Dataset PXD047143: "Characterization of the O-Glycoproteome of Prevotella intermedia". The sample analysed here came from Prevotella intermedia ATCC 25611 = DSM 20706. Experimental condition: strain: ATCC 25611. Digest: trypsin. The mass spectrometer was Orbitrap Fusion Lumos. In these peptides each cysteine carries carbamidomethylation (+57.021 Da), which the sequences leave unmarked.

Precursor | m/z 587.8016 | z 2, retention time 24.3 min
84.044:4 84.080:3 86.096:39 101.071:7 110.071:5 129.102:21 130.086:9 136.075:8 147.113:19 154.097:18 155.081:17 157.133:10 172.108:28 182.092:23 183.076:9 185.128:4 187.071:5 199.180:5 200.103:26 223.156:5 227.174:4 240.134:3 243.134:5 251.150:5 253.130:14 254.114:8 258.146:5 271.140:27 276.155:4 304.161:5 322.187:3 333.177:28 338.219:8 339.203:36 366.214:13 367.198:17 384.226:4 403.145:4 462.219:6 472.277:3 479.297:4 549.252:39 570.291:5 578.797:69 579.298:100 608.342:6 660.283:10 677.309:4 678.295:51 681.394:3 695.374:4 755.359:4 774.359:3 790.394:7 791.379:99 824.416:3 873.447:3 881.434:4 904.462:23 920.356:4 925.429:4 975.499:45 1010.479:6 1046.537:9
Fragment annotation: 147.113 (y1) | 276.155 (y2) | 333.177 (y3) | 462.219 (y4) | 549.252 (y5) | 678.295 (y6) | 791.379 (y7) | 904.462 (y8) | 975.499 (y9) | 1046.537 (y10) | 200.103 (b2) | 271.140 (b3) | 384.226 (b4) | 129.102 (y1-H2O) | 130.086 (y1-NH3) | 258.146 (y2-H2O) | 660.283 (y6-H2O) | 774.359 (y7-NH3) | 182.092 (b2-H2O) | 183.076 (b2-NH3) | 253.130 (b3-H2O) | 254.114 (b3-NH3) | 366.214 (b4-H2O) | 367.198 (b4-NH3) | 479.297 (b5-H2O) | 608.342 (b6-H2O) | 695.374 (b7-H2O) | 824.416 (b8-H2O) | 881.434 (b9-H2O) | 1010.479 (b10-H2O) | 101.071 (a1) | 172.108 (a2) | 578.797 (parent-H2O 2+) | 157.133 (internal-AI-CO) | 185.128 (internal-AI) | 187.071 (internal-EG) | 199.180 (internal-IL-CO) | 227.174 (internal-IL) | 243.134 (internal-LQ(deam)) | 403.145 (internal-Q(deam)SEG) | 84.044 (E-H2O immonium) | 84.080 (K-NH3 immonium) | 86.096 (L/I immonium)
Proposed peptides:
* QAAILQ(deam)SEGEK (confidence 99%)
Modified residues: deamidation on Q6 | Elemental formula: C49H83N13O20 | Theoretical neutral mass: 1173.5877 Da | Error: +0.8 ppm | Share of listed intensity explained: 74% | Residues the ladder does not order: none